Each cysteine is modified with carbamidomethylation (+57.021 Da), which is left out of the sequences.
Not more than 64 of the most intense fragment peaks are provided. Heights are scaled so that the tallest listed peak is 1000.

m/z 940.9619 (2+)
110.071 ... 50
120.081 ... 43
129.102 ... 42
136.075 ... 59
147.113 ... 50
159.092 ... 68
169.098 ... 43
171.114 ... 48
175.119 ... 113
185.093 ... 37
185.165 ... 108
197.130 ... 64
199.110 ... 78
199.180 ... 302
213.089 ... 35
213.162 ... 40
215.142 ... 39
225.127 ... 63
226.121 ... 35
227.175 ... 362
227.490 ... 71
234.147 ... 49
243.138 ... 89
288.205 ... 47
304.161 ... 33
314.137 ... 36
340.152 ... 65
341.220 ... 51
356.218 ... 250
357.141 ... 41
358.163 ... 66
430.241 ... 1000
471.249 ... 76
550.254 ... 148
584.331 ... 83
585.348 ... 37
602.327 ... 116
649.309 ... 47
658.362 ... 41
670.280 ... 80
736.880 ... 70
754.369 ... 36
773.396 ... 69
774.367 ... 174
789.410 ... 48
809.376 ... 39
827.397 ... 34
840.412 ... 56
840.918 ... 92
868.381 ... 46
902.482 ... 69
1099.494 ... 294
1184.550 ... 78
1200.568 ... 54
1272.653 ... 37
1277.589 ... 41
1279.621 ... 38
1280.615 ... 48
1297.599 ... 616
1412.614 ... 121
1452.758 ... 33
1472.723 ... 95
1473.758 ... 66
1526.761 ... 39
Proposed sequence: LLELDPTPNDDLDPGTR - very high, 99%
Modified residues: none | Elemental formula: C80H129N21O31 | Error: -3.8 ppm | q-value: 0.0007 | Protein match: Cathelicidin-2 (CATHL2, P19660) | Protein positions: 57-73 | Order not fixed by the main ion series: P8-D11, L12-D13, P14-T16
Ion assignments: 175.119 [y1] | 199.180 [a2] | 227.175 [b2] | 314.137 [internal-DPT] | 340.152 [internal-ELD-H2O] | 356.218 [b3] | 358.163 [internal-ELD] | 430.241 [y4] | 471.249 [internal-LELD] | 550.254 [y10++] | 584.331 [b5] | 649.309 [y12++] | 658.362 [y6] | 1099.494 [y10] | 1200.568 [y11] | 1297.599 [y12] | 1412.614 [y13]

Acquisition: In terms of species, the sample is from Bos taurus. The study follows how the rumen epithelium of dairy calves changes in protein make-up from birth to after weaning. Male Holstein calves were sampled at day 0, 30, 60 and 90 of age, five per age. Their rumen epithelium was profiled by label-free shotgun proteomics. Recorded for this sample: strain: Holstein; material: rumen epithelium. The proteins had been digested by trypsin. Fragmentation by HCD; spectra measured on Q Exactive HF.